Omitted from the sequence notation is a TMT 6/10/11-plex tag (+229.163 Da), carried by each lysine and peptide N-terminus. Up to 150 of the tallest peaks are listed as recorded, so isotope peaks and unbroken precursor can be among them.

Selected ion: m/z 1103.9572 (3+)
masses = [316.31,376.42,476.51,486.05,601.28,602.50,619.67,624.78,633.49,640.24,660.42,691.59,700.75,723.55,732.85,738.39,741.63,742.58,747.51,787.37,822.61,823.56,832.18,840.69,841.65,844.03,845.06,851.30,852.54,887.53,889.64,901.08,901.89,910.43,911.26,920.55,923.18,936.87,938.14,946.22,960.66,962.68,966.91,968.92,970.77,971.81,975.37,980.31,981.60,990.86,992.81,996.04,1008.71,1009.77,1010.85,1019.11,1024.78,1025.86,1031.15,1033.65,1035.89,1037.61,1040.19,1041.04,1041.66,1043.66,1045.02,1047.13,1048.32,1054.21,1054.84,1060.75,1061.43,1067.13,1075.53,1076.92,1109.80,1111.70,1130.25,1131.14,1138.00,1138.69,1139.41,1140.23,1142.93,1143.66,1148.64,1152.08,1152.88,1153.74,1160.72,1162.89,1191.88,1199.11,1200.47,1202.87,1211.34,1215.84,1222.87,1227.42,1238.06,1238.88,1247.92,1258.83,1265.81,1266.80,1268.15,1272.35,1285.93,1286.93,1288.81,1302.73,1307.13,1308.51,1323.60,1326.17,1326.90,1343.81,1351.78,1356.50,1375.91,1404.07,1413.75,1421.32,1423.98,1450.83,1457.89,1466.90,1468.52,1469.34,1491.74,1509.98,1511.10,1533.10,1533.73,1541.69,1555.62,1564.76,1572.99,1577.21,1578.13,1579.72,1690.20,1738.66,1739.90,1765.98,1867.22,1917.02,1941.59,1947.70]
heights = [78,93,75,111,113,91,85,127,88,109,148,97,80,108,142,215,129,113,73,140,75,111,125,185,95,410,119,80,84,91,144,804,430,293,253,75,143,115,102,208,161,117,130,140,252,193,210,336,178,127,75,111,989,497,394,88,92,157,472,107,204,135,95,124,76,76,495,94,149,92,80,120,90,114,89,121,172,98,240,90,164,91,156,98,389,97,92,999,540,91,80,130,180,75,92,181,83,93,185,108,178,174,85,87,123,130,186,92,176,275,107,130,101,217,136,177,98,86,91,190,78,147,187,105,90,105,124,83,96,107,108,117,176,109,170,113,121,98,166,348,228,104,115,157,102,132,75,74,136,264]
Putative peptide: T(-h2o)FTVTEKPEVIDASELTPAVTTYK
How sure: very low, 30%
Close rivals: TFT(-h2o)VTEKPEVIDASELTPAVTTYK - very low, 30%; TFTVTEKPE(-h2o)VIDASELTPAVTTYK - very low, 10%; TFTVTE(-h2o)KPEVIDASELTPAVTTYK - very low, 5%; none of these - very low, 25%
The site of the modification is ambiguous.
Annotation (first sequence): 1152.08: b17^2+, 1008.71: y7, 901.08: b12^2+, 1009.77: y7 iso1, 1045.02: b15^2+, 980.31: b14^2+, 1222.87: y9, 840.69: y5, 1109.80: y8, 1572.99: b10, 660.42: b4, 741.63: y4, 1509.98: y12, 936.87: b13^2+, 640.24: y3, 841.65: y5 iso1, 376.42: y1, 1200.47: b18^2+, 1351.78: y10, 822.61: y5-18

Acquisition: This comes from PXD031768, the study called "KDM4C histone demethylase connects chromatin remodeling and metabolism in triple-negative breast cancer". This one is from Homo sapiens. Peptides were generated by digestion with trypsin. Data were collected with CID fragmentation on LTQ Orbitrap Velos. Fragment tolerance: 0.5 m/z.